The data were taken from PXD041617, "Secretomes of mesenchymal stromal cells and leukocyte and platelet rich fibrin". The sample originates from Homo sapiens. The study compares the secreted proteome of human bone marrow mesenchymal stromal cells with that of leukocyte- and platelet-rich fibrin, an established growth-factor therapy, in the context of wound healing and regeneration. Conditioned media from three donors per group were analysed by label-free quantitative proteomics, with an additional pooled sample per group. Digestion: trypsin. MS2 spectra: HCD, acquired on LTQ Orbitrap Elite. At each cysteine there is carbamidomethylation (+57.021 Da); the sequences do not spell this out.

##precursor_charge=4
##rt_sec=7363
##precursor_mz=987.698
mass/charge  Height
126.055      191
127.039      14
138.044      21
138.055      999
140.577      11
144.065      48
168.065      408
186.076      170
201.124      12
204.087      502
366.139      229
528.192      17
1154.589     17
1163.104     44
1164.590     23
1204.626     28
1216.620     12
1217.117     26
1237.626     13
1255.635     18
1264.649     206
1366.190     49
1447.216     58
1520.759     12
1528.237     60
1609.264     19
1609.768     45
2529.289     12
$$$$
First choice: unassigned
Precursor neutral mass: 3946.763 Da